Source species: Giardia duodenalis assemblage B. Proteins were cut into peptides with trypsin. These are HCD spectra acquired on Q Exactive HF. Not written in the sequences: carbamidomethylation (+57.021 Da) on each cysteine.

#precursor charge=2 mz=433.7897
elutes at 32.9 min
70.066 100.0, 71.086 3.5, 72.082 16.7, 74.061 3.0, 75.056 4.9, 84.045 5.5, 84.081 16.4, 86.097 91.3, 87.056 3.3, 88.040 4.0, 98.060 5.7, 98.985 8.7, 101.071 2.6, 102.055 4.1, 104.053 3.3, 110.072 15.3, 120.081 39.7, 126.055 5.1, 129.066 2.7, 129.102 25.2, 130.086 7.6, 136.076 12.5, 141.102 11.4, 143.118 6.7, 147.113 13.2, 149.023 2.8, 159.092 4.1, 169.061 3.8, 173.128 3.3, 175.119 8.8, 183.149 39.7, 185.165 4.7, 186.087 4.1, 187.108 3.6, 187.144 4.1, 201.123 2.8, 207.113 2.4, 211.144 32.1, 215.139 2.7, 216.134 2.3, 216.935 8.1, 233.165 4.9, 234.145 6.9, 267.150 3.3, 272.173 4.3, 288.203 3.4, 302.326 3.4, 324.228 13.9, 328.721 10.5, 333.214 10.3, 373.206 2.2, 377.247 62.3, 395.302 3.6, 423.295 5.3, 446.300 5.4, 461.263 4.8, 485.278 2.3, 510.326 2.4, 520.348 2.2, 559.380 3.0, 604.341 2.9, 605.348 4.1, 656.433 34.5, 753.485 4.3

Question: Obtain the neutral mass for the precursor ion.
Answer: That works out to 865.565 Da: (m/z − 1.00728) × 2.

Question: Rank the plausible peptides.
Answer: LPPLIVSK (near certain, 99%)

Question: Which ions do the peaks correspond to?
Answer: 70.066: imm(P) | 72.082: imm(V) | 84.081: imm(K-NH3) | 86.097: imm(L/I) | 129.102: y1-H2O | 130.086: y1-NH3 | 147.113: y1 | 183.149: a2 | 187.108: internal-VS | 211.144: b2 | 215.139: y4-NH3++ | 216.134: y2-H2O | 234.145: y2 | 324.228: internal-PLI | 328.721: y6++ | 333.214: y3 | 377.247: y7++ | 423.295: internal-PLIV | 446.300: y4 | 510.326: internal-PLIVS | 520.348: internal-PPLIV | 559.380: y5 | 656.433: y6 | 753.485: y7

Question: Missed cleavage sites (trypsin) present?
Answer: No.

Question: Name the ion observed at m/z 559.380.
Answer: mz=559.380; ion=y5; description=the last 5 residues (LIVSK), charge 1+

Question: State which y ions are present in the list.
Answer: y1, y2, y3, y4, y5, y6 and y7.